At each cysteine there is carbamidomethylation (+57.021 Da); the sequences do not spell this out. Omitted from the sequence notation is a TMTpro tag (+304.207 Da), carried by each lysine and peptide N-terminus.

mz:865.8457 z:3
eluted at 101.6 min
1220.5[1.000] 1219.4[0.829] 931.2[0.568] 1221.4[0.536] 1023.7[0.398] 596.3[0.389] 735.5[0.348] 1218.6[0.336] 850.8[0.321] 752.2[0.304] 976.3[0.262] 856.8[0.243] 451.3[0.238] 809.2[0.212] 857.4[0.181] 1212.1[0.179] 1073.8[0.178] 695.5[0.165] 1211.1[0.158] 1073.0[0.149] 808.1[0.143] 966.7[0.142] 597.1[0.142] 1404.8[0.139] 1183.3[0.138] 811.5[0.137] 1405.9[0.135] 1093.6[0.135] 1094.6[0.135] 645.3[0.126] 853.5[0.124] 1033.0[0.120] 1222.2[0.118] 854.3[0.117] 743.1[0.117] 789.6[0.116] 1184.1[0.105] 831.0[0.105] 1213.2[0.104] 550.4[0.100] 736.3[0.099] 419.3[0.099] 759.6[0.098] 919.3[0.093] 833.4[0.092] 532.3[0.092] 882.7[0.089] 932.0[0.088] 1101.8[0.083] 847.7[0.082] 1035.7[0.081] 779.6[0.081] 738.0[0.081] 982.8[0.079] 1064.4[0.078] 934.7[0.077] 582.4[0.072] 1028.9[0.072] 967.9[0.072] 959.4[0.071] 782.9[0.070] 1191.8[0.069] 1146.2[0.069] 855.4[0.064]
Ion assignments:
451.3: y1+
550.4: y2+
735.5: y4+
850.8: y5+
1093.6: y7+
1404.8: y10+
919.3: y11++
976.3: y12++
1033.0: y13++
419.3: b1+
532.3: b2+
759.6: b4+
1191.8: b5+
596.3: b5++
695.5: b7++
752.2: b8++
809.2: b9++
931.2: b11++
966.7: b12++
1023.7: b13++
1073.0: b14++
743.1: b8-H2O++
1064.4: b14-H2O++
736.3: y4+ 13C
1405.9: y10+ 13C
Suggested sequence: NIINKPTINEDANVK
Assignment confidence: 0.99
Elemental formula: C96[13C]21H198N24[15N]6O34
Calculated mass: 2594.5213 Da
Bonds covered: 13 of 14
Taxon: Homo sapiens
Neutral mass: 2594.515 Da
Order not shown by the fragments: P6-T7

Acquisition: The sample originates from Homo sapiens. Conditions of this sample: strain: HEK293A; material: cells; extract: streptavidin pulldown of biotinylated proteins; multiplexed conditions: Galphaq(Q209L)-TurboID, Galphaq(wild type)-TurboID, TurboID-CaaX control. The sample was digested using trypsin. MS/MS on Orbitrap Fusion, fragmentation by CID. Low-resolution MS/MS; allow 0.5 m/z on fragment masses.